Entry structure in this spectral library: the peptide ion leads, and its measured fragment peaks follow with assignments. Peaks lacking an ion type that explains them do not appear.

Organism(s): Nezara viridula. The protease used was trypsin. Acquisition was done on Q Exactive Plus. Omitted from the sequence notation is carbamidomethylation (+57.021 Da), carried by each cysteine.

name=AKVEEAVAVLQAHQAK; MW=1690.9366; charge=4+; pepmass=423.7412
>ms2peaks
129.102 50.7 (y1-H2O)
130.086 11.3 (y1-NH3)
143.118 100.0 (internal-AV-CO)
147.113 18.4 (y1)
171.112 72.8 (internal-AV)
185.165 24.5 (internal-VL-CO)
200.139 17.5 (b2)
213.159 10.0 (internal-VL)
218.150 12.5 (y2)
229.118 13.4 (internal-VE)
242.150 26.6 (internal-LQ)
266.124 11.6 (internal-HQ)
328.198 11.1 (y3-H2O)
329.180 12.9 (y3-NH3)
333.172 21.3 (y6-NH3(2+))
337.161 15.8 (internal-QAH)
341.685 12.1 (y6(2+))
346.208 16.4 (y3)
398.226 83.1 (y7(2+))
429.198 17.2 (internal-VEEA)
447.760 34.1 (y8(2+))
532.814 10.2 (y10(2+))
539.280 10.9 (b5-H2O)
554.304 80.3 (y5)
557.293 35.5 (b5)
610.318 21.5 (b6-H2O)
628.329 82.4 (b6)
665.337 29.1 (y6-NH3)
682.362 60.6 (y6)
727.395 13.4 (b7)
795.446 72.9 (y7)
Conf.: 99%

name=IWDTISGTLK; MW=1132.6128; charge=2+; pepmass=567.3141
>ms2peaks
84.081 7.0 (imm(K-NH3))
86.097 100.0 (imm(L/I))
129.102 9.9 (y1-H2O)
130.086 2.2 (y1-NH3)
147.113 7.5 (y1)
159.091 13.1 (imm(W))
183.112 2.0 (internal-IS-H2O)
201.123 4.0 (internal-IS)
215.139 4.9 (internal-TI)
260.197 2.0 (y2)
272.175 25.0 (a2)
300.169 16.3 (b2)
302.112 4.1 (internal-WD)
415.198 5.1 (b3)
418.265 6.4 (y4)
502.257 7.2 (y9-NH3(2+))
505.298 12.6 (y5)
618.385 8.2 (y6)
719.427 14.8 (y7)
816.440 7.0 (y8-H2O)
834.454 56.5 (y8)
1020.535 21.2 (y9)
Conf.: 99%

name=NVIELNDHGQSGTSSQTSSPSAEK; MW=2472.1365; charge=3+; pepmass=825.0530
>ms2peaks
186.123 100.0 (a2)
214.118 43.4 (b2)
243.133 2.4 (internal-IE)
327.202 13.5 (b3)
347.191 3.5 (y3)
456.244 3.3 (b4)
531.277 25.5 (y5)
618.306 10.8 (y6)
705.342 19.9 (y7)
806.389 25.7 (y8)
829.872 3.2 (y17-NH3(2+))
838.371 4.0 (y17(2+))
838.881 7.9 (y17(2+) M+1)
895.898 2.5 (y18(2+))
917.417 2.8 (y9-NH3)
934.438 6.6 (y9)
1009.459 6.6 (y20(2+))
1021.476 11.9 (y10)
1064.974 3.1 (y21-H2O(2+))
1065.473 11.9 (y21-NH3(2+))
1073.979 23.0 (y21(2+))
1108.520 11.8 (y11)
1120.532 3.7 (b10)
1121.510 13.9 (y22-H2O(2+))
1130.516 59.7 (y22(2+))
1353.615 3.0 (y14)
1521.677 2.5 (b15-H2O)
1538.681 4.0 (y16)
Conf.: 99%

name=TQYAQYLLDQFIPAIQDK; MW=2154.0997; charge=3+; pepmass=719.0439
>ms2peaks
169.097 6.5 (internal-PA)
229.118 5.7 (internal-LD)
230.113 13.8 (b2)
244.092 11.6 (internal-DQ)
262.139 3.7 (y2)
282.181 5.0 (internal-IPA)
336.189 16.0 (y6(2+))
357.176 6.4 (internal-LDQ)
363.165 5.3 (internal-QYA)
372.187 5.1 (y3-H2O)
373.170 5.4 (y3-NH3)
390.197 9.3 (y3)
391.160 5.3 (internal-DQF)
393.175 4.9 (b3)
410.242 6.5 (internal-PAIQ)
464.215 4.3 (b4)
503.281 7.0 (y4)
521.288 3.0 (y9-H2O(2+))
525.267 7.4 (internal-PAIQD)
574.320 4.4 (y5)
592.272 7.9 (b5)
653.363 4.2 (y6-H2O)
671.371 100.0 (y6)
737.325 3.8 (b6-H2O)
755.335 18.2 (b6)
784.455 17.4 (y7)
850.405 3.3 (b7-H2O)
868.420 12.9 (b7)
931.521 12.1 (y8)
981.499 4.7 (b8)
1174.605 4.9 (y10)
1224.582 4.1 (b10)
Conf.: 99%